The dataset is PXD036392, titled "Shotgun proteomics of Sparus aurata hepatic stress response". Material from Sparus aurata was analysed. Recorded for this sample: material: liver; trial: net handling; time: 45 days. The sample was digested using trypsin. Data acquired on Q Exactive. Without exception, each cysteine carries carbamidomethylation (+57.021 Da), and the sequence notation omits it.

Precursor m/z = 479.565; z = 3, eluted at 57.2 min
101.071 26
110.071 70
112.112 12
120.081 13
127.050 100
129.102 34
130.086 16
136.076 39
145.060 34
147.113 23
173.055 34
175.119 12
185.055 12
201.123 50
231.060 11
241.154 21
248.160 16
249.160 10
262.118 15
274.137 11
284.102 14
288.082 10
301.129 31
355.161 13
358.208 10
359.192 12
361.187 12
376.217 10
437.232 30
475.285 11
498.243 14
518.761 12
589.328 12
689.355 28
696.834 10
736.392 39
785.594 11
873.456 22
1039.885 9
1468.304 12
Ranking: {"GDDIYHFNVQTK": "very high"}
Chemical formula: C64H93N17O21
Calculated monoisotopic mass: 1435.6732 Da
Matched intensity: 63%
Bond coverage: 10 of 11
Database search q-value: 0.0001
Peak labels: 110.071 (imm. H); 736.392 (y_6); 136.076 (imm. Y); 173.055 (b_2); 145.060 (a_2); 129.102 (y_1-H2O); 301.129 (internal-YH); 437.232 (y_7++); 101.071 (imm. Q); 147.113 (y_1); 873.456 (y_7); 248.160 (y_2); 130.086 (y_1-NH3); 262.118 (internal-FN); 498.243 (internal-HFNV); 120.081 (imm. F); 589.328 (y_5); 359.192 (y_3-NH3); 518.761 (y_8++); 361.187 (internal-FNV); 475.285 (y_4); 231.060 (internal-DD); 376.217 (y_3); 358.208 (y_3-H2O); 288.082 (b_3)